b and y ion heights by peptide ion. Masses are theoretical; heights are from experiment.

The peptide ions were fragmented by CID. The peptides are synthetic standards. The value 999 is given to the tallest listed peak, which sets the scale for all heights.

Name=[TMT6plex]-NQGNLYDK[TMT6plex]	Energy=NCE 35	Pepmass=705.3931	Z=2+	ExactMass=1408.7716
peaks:
344.2131   130 b1
376.2757   999 y1
469.7609   10 y6++
472.2717   150 b2
491.3027   130 y2
529.2932   110 b3
643.3361   130 b4
654.3660   230 y3
756.4202   140 b5
767.4501   50 y4
881.4930   90 y5
919.4835   150 b6
938.5145   230 y6
1034.5105   949 b7
1066.5730   60 y7

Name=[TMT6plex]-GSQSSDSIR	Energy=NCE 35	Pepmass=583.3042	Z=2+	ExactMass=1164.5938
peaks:
175.1190   80 y1
287.1917   20 b1
288.2030   20 y2
374.2237   40 b2
375.2350   709 y3
440.2120   50 y8++
490.2620   20 y4
502.2823   80 b3
577.2940   30 y5
589.3143   40 b4
664.3260   50 y6
676.3463   50 b5
791.3733   999 b6
792.3846   320 y7
878.4053   170 b7
879.4166   110 y8
991.4894   170 b8

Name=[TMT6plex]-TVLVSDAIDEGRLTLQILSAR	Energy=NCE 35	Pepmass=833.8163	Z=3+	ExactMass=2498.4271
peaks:
331.2179   50 b1
333.1881   40 y3
430.2863   80 b2
446.2722   20 y4
507.8189   10 y9++
543.3704   160 b3
559.3562   80 y5
585.8695   10 y10++
614.3802   420 y11++
642.4388   190 b4
678.9016   999 y12++
687.4148   80 y6
729.4708   70 b5
736.4150   40 y13++
743.4092   160 b12++
792.9570   70 y14++
799.9512   60 b13++
800.4988   150 y7
844.4977   310 b6
850.4750   60 b14++
901.5466   120 y8
907.0171   40 b15++
915.5349   100 b7
929.5051   130 y17++
971.0463   210 b16++
979.0393   130 y18++
1014.6306   100 y9
1027.5884   50 b17++
1028.6189   100 b8
1035.5813   170 y19++
1084.1304   90 b18++
1085.1155   170 y20++
1127.6465   110 b19++
1143.6459   340 b9
1163.1650   140 b20++
1170.7317   10 y10
1272.6885   80 b10
1329.7100   10 b11
1356.7958   20 y12

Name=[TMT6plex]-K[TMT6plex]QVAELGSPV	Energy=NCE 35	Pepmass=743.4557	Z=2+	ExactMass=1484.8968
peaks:
215.1390   40 y2
302.1711   20 y3
472.2766   10 y5
507.8210   390 b5++
564.3631   290 b6++
587.4281   20 b1
592.8738   450 b7++
601.3192   10 y6
636.3898   999 b8++
684.9162   60 b9++
715.4867   30 b2
814.5551   40 b3
885.5922   70 b4
1014.6348   100 b5
1127.7189   50 b6
1184.7404   70 b7
1271.7723   230 b8

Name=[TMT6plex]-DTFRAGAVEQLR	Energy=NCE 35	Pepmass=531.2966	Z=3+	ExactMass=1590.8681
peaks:
175.1190   355 y1
273.1557   92 y4++
288.2030   79 y2
322.6899   26 y5++
345.1971   368 b1
358.2085   26 y6++
375.2108   276 b4++
386.7192   26 y7++
410.7294   39 b5++
416.2616   329 y3
422.2378   13 y8++
439.2401   26 b6++
446.2448   158 b2
474.7587   131 b7++
500.2883   223 y9++
524.2928   421 b8++
545.3042   210 y4
573.8226   92 y10++
588.8141   500 b9++
593.3132   131 b3
624.3464   999 y11++
644.3726   315 y5
652.8434   710 b10++
709.3855   657 b11++
715.4097   92 y6
749.4144   13 b4
772.4312   197 y7
843.4683   250 y8
948.5101   13 b7
1176.6211   13 b9

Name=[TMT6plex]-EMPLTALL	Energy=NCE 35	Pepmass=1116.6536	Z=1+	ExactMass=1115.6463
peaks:
359.2128   322 b1
490.2533   935 b2
587.3060   129 b3
627.4076   193 y6
700.3901   451 b4
758.4481   354 y7
801.4378   612 b5
872.4749   999 b6
985.5590   677 b7

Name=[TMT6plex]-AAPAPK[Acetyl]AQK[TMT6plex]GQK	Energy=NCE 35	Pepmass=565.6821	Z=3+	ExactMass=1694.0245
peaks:
275.1714   10 y2
301.2073   100 b1
332.1928   160 y3
345.2290   70 y4++
372.2444   190 b2
404.2499   100 b6++
409.2583   80 y5++
439.7685   110 b7++
444.7769   140 y6++
469.2972   80 b3
503.7978   100 b8++
529.8296   210 y7++
540.3343   999 b4
578.3560   539 y8++
613.8746   40 y9++
637.3871   20 b5
662.4009   220 y10++
682.4268   490 b9++
689.4507   180 y4
697.9195   100 y11++
710.9374   210 b10++
774.9667   390 b11++
807.4926   90 b6
817.5093   100 y5
878.5297   70 b7
888.5464   180 y6
1006.5883   20 b8
1058.6520   20 y7
1155.7047   20 y8

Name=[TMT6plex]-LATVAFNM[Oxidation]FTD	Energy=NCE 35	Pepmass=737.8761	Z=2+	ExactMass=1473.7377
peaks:
235.0925   70 y2
343.2543   170 b1
382.1609   140 y3
414.2914   190 b2
515.3391   170 b3
529.1963   90 y4
614.4075   999 b4
643.2392   529 y5
685.4446   539 b5
790.3076   210 y6
832.5130   709 b6
861.3447   529 y7
946.5559   130 b7
960.4131   60 y8
1061.4608   40 y9
1093.5913   150 b8
1132.4979   40 y10
1240.6598   40 b9